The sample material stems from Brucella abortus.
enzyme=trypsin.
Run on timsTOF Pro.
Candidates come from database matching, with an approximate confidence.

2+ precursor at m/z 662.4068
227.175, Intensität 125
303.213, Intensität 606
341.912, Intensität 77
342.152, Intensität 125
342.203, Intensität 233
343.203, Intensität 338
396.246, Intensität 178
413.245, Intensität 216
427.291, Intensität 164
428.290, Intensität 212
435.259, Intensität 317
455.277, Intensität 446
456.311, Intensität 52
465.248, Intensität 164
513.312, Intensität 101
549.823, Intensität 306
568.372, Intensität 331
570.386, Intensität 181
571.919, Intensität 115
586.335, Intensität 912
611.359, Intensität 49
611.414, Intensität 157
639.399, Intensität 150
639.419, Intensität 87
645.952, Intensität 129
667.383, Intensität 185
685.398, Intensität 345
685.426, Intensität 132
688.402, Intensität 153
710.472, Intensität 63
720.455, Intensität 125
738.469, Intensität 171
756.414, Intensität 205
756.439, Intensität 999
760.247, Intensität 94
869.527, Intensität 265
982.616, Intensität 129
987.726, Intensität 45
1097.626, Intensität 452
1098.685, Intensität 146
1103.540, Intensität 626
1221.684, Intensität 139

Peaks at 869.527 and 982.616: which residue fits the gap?
Here the gap is 113.089, a match for leucine or isoleucine (L/I) with its residue mass of 113.084.

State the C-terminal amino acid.
R (arginine).

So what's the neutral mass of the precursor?
1322.799 Da, i.e. (m/z − 1.00728) × 2.

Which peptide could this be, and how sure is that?
#1 LLDILAVPADKR: very strong

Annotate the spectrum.
ion	m/z
y7	756.439
y5	586.335
y2	303.213
y10	1097.626
b4	455.277
y6	685.398
y6(2+)	343.203
b5	568.372
y8(2+)	435.259
y8	869.527
b3	342.203
y6-H2O	667.383
b7	738.469
a4	427.291
a6	611.414
b6	639.399
y9	982.616
b2	227.175
b7-H2O	720.455

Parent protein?
Methionine--tRNA ligase (metG, Q57DD3), residues 471 to 482.

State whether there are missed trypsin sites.
1 missed: after K11.

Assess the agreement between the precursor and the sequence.
Calc. m/z 662.4034, error +5.2 ppm.

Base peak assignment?
m/z 756.439 corresponds to y7, i.e. the last 7 residues (AVPADKR), charge 1+.